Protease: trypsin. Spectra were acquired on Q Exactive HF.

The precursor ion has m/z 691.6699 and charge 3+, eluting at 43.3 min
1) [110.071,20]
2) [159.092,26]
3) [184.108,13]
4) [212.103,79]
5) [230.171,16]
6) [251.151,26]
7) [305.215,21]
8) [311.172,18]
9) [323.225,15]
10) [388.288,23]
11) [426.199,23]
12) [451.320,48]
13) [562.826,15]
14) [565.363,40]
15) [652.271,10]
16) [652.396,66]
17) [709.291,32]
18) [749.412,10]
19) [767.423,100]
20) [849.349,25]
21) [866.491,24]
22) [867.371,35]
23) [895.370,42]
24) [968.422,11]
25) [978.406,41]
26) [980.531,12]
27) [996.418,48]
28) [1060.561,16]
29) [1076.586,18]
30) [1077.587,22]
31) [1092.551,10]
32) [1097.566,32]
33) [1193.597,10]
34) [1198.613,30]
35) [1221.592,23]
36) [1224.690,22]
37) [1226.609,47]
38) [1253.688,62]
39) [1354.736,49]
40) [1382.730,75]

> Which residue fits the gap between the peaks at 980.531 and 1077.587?
They sit 97.056 apart, and that matches proline (P) (residue mass 97.053).

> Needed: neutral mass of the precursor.
2071.988 Da, i.e. (m/z − 1.00728) × 3.

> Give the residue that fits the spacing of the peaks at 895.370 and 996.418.
A residue mass of 101.048, that of threonine (T), matches the observed gap of 101.048.

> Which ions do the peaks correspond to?
451.320 y1
565.363 y2
652.396 y3
767.423 y4
866.491 y5
980.531 y6
1077.587 y7
251.151 b2
212.103 b4 2+
652.271 b6
709.291 b7
895.370 b8
996.418 b9
749.412 y4-H2O
1060.561 y7-NH3
978.406 b9-H2O
867.371 a8
968.422 a9
311.172 int PNV
426.199 int PNVD
110.071 imm. H
159.092 imm. W
305.215 cleaved tag

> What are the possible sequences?
LHGDDNGWTPNVDSNK[+304.2071], very high, 99%